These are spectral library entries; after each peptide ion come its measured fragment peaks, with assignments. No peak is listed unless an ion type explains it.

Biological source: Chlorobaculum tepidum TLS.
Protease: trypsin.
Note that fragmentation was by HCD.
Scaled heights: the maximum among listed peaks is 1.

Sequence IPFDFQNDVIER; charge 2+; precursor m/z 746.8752
183.149 [0.148] <a2>;
185.165 [0.068] <int. VI-CO>;
211.144 [0.144] <b2>;
213.159 [0.027] <int. VI>;
217.134 [0.433] <int. PF-CO>;
230.075 [0.010] <int. ND>;
235.108 [0.037] <int. FD-CO>;
245.129 [0.200] <int. PF>;
263.103 [0.043] <int. FD>;
276.135 [0.032] <int. FQ>;
287.135 [0.019] <y2-NH3>;
304.162 [0.104] <y2>;
329.146 [0.022] <int. NDV>;
358.213 [0.026] <b3>;
360.156 [0.458] <int. PFD>;
391.161 [0.019] <int. DFQ>;
400.217 [0.021] <y3-NH3>;
417.246 [0.119] <y3>;
457.205 [0.012] <int. QNDV>;
473.239 [0.068] <b4>;
505.207 [0.021] <int. DFQN>;
507.225 [0.087] <int. PFDF>;
510.760 [0.016] <y8^2>;
516.314 [0.278] <y4>;
538.230 [0.014] <int. FDFQ>;
614.317 [0.016] <y5-NH3>;
631.341 [0.114] <y5>;
635.283 [0.054] <int. PFDFQ>;
641.810 [0.020] <y10^2>;
681.327 [0.051] <y11-H2O^2>;
681.823 [0.070] <y11-NH3^2>;
690.333 [0.643] <y11^2>;
728.358 [0.031] <y6-NH3>;
737.875 [0.015] <parent-H2O^2>;
738.365 [0.014] <parent-NH3^2>;
749.327 [0.022] <int. PFDFQN>;
855.433 [0.046] <y7-H2O>;
856.416 [0.097] <y7-NH3>;
873.442 [0.406] <y7>;
977.434 [0.023] <b8>;
1003.494 [0.016] <y8-NH3>;
1020.510 [0.708] <y8>;
1076.509 [0.028] <b9>;
1118.511 [0.083] <y9-NH3>;
1135.536 [1.000] <y9>;
1264.594 [0.024] <y10-H2O>;
1265.580 [0.057] <y10-NH3>;
1282.605 [0.917] <y10>;
1362.635 [0.012] <y11-NH3>;
1379.657 [0.240] <y11>
Chance of being right: 99%

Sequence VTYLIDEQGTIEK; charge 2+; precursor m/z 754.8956
183.113 [0.181] <b2-H2O>;
199.180 [0.092] <int. LI-CO>;
201.123 [0.242] <b2>;
215.139 [0.037] <int. TI>;
227.175 [0.047] <int. LI>;
229.119 [0.042] <int. ID>;
237.123 [0.204] <int. TY-CO>;
240.098 [0.035] <int. EQ-H2O>;
243.134 [0.031] <int. IE>;
245.077 [0.055] <int. DE>;
247.107 [0.028] <int. TY-H2O>;
249.160 [0.455] <int. YL-CO>;
258.108 [0.026] <int. EQ>;
258.145 [0.118] <y2-H2O>;
265.118 [0.236] <int. TY>;
269.124 [0.033] <int. QGT-H2O>;
276.156 [0.155] <y2>;
277.155 [0.283] <int. YL>;
287.135 [0.026] <int. QGT>;
315.131 [0.023] <int. EQG>;
342.203 [0.034] <int. LID>;
346.176 [0.826] <b3-H2O>;
358.160 [0.031] <int. IDE>;
360.192 [0.046] <int. TYL-H2O>;
364.187 [0.253] <b3>;
373.136 [0.075] <int. DEQ>;
378.203 [0.181] <int. TYL>;
389.240 [0.133] <y3>;
401.205 [0.035] <int. GTIE>;
430.156 [0.034] <int. DEQG>;
449.276 [0.115] <a4>;
459.259 [0.023] <b4-H2O>;
471.246 [0.031] <int. LIDE>;
477.271 [0.141] <b4>;
486.220 [0.035] <int. IDEQ>;
490.287 [0.109] <y4>;
505.265 [0.029] <int. YLID>;
529.300 [0.023] <y5-H2O>;
547.309 [0.316] <y5>;
657.357 [0.064] <y6-H2O>;
658.343 [0.110] <y6-NH3>;
675.368 [0.158] <y6>;
786.400 [0.139] <y7-H2O>;
787.385 [0.031] <y7-NH3>;
804.411 [0.307] <y7>;
901.428 [0.063] <y8-H2O>;
919.437 [1.000] <y8>;
1014.508 [0.069] <y9-H2O>;
1032.522 [0.993] <y9>;
1127.593 [0.035] <y10-H2O>;
1145.605 [0.465] <y10>;
1290.656 [0.030] <y11-H2O>;
1308.668 [0.292] <y11>;
1409.714 [0.042] <y12>
Chance of being right: 99%

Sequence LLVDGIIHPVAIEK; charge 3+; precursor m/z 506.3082
185.129 [0.014] <int. AI>;
185.165 [0.154] <int. LV-CO>;
187.108 [0.036] <int. VD-CO>;
197.129 [0.031] <int. PV>;
199.181 [1.000] <a2>;
213.160 [0.053] <int. LV>;
215.103 [0.069] <int. VD>;
223.156 [0.036] <int. IH-CO>;
227.176 [0.399] <b2>;
235.119 [0.037] <int. HP>;
251.150 [0.102] <int. IH>;
258.145 [0.195] <y2-H2O>;
268.166 [0.125] <int. PVA>;
272.124 [0.232] <int. VDG>;
276.156 [0.132] <y2>;
286.140 [0.190] <int. DGI>;
326.245 [0.015] <b3>;
328.188 [0.022] <int. LVD>;
328.703 [0.024] <y6^2>;
334.187 [0.014] <int. HPV>;
381.250 [0.071] <int. PVAI>;
385.209 [0.169] <int. LVDG>;
389.240 [0.063] <y3>;
397.232 [0.103] <y7^2>;
399.225 [0.067] <int. DGII>;
405.225 [0.025] <int. HPVA>;
421.256 [0.057] <int. GIIH>;
453.775 [0.060] <y8^2>;
460.277 [0.118] <y4>;
470.297 [0.046] <a5>;
498.292 [0.060] <b5>;
510.292 [0.060] <int. PVAIE>;
538.827 [0.168] <y10^2>;
559.345 [0.057] <y5>;
587.337 [0.014] <y11-H2O^2>;
596.341 [0.239] <y11^2>;
638.388 [0.029] <y6-H2O>;
645.875 [0.229] <y12^2>;
656.398 [0.832] <y6>;
702.416 [0.047] <y13^2>;
775.445 [0.171] <y7-H2O>;
793.458 [0.396] <y7>;
888.525 [0.021] <y8-H2O>;
906.540 [0.317] <y8>;
1019.623 [0.013] <y9>;
1076.643 [0.061] <y10>;
1128.669 [0.015] <b11>;
1191.671 [0.098] <y11>
Chance of being right: 99%

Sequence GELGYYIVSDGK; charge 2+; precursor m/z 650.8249
185.165 [0.030] <int. IV-CO>;
186.124 [0.067] <y2-H2O>;
187.072 [0.700] <b2>;
187.108 [0.031] <y2-NH3>;
193.097 [0.075] <int. GY-CO>;
204.135 [0.396] <y2>;
213.160 [0.044] <int. IV>;
215.139 [0.037] <int. EL-CO>;
221.092 [0.084] <int. GY>;
225.124 [0.032] <int. EL-H2O>;
243.134 [0.023] <int. EL>;
249.160 [0.104] <int. YI-CO>;
272.161 [0.037] <a3>;
277.155 [0.127] <int. YI>;
282.145 [0.052] <b3-H2O>;
299.140 [0.104] <int. YY-CO>;
300.156 [0.117] <b3>;
301.151 [0.027] <y3-H2O>;
302.136 [0.022] <y3-NH3>;
319.162 [0.234] <y3>;
327.135 [0.134] <int. YY>;
329.183 [0.044] <a4>;
334.177 [0.120] <int. LGY>;
357.178 [0.107] <b4>;
376.224 [0.044] <int. YIV>;
384.156 [0.305] <int. GYY>;
388.184 [0.101] <y4-H2O>;
406.194 [0.821] <y4>;
415.219 [0.026] <int. IVSD>;
440.218 [0.057] <int. YYI>;
472.740 [0.018] <y8^2>;
487.252 [0.063] <y5-H2O>;
492.246 [0.092] <y9-H2O^2>;
497.240 [0.228] <int. LGYY>;
502.231 [0.019] <b5-H2O>;
505.262 [0.702] <y5>;
520.241 [0.037] <b5>;
600.336 [0.033] <y6-H2O>;
618.347 [0.593] <y6>;
641.819 [0.022] <parent-H2O^2>;
655.307 [0.018] <a6>;
665.294 [0.021] <b6-H2O>;
683.303 [0.017] <b6>;
763.399 [0.039] <y7-H2O>;
778.374 [0.019] <b7-H2O>;
781.410 [0.887] <y7>;
926.466 [0.013] <y8-H2O>;
944.473 [0.349] <y8>;
983.482 [0.040] <y9-H2O>;
1001.494 [1.000] <y9>;
1096.571 [0.017] <y10-H2O>;
1114.578 [0.245] <y10>
Chance of being right: 99%